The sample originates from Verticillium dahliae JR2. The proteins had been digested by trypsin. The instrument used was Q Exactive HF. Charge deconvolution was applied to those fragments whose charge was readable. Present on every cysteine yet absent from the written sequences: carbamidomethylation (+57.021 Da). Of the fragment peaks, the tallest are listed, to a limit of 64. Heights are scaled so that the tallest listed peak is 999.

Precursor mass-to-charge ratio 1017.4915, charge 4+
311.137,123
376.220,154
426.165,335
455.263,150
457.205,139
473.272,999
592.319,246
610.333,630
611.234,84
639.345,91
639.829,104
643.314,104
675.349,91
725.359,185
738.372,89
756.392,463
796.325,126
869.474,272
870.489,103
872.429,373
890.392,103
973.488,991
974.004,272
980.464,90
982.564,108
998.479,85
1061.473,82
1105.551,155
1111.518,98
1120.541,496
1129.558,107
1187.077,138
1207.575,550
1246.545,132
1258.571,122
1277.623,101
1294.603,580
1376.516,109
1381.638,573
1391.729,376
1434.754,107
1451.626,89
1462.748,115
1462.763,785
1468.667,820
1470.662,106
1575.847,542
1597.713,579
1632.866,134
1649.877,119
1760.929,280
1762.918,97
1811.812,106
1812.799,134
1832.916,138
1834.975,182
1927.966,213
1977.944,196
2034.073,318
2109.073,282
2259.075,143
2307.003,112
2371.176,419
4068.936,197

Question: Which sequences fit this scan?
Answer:
1. LPGSSQSVIISAHNALGQGQYFDVESSSSFTFDHPTQK, probability 0.99

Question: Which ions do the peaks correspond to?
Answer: {"int. YF": 311.137, "y3": 376.220, "int. YFD": 426.165, "y4-H2O": 455.263, "int. PGSSQ": 457.205, "y4": 473.272, "y5-H2O": 592.319, "y5": 610.333, "b13^2+": 639.345, "y6": 725.359, "b8-H2O": 738.372, "b8": 756.392, "b9": 869.474, "y7": 872.429, "y8": 973.488, "b10": 982.564, "y18^2+": 1061.473, "y9": 1120.541, "y10": 1207.575, "y22^2+": 1246.545, "y11": 1294.603, "y12": 1381.638, "b14": 1391.729, "y13-NH3": 1451.626, "b15": 1462.763, "y13": 1468.667, "b16": 1575.847, "y14": 1597.713, "b17": 1632.866, "b18": 1760.929, "y16": 1811.812, "b21": 2109.073, "y20": 2307.003, "b23": 2371.176}

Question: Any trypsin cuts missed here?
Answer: None.

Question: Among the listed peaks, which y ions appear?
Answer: y3, y4, y5, y6, y7, y8, y9, y10, y11, y12, y13, y14, y16, y18, y20 and y22.